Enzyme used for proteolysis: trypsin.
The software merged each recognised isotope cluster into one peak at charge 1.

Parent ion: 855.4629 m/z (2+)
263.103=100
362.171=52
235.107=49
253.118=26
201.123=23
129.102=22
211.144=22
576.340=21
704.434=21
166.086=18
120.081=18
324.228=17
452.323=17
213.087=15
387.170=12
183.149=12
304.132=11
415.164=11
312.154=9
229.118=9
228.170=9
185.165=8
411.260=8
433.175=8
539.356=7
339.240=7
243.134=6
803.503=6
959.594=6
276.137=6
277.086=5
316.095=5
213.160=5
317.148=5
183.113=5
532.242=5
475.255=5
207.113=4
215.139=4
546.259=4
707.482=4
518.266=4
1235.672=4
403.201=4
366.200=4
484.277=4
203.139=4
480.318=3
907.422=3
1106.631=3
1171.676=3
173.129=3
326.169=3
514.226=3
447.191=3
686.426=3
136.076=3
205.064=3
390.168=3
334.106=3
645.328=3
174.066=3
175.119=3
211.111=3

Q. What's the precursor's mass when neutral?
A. It is 1708.911 Da, since (m/z − 1.00728) × 2 gives that value.

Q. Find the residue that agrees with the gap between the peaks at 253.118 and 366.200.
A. A difference of 113.082 is observed; it matches leucine or isoleucine (L/I), residue mass 113.084.

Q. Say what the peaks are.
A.
120.081,F immonium
166.086,y1
173.129,internal-LS-CO
183.113,internal-LS-H2O
183.149,internal-PL-CO
185.165,internal-VI-CO
201.123,internal-LS
205.064,internal-M(+15.99)G
211.144,internal-PL
213.160,internal-VI
215.139,internal-IE-CO
228.170,internal-VK
235.107,a2
243.134,internal-IE
253.118,y2
263.103,b2
277.086,internal-EM(+15.99)
304.132,internal-M(+15.99)GV
316.095,internal-EM(+15.99)G-H2O
324.228,internal-PLL
334.106,internal-EM(+15.99)G
339.240,internal-KPL
362.171,b3
366.200,y3
390.168,internal-IEM(+15.99)
403.201,internal-M(+15.99)GVV
411.260,internal-PLLS
433.175,internal-EM(+15.99)GV
447.191,internal-IEM(+15.99)G
452.323,internal-KPLL
475.255,b4
576.340,y5
686.426,y6-H2O
704.434,y6
803.503,y7
907.422,b8
959.594,y9
1106.631,y10
1171.676,y11-CH4SO
1235.672,y11

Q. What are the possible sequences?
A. {"DFVIEM(+15.99)GVVKPLLSF": "99%"}

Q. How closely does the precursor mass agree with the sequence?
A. The theoretical m/z is 855.4628, which gives an error of +0.2 ppm.

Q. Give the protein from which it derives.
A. Importin subunit alpha (LOC126912176, A0A2H1V517, Spodoptera frugiperda), residues 190 to 204.

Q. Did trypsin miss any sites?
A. None present.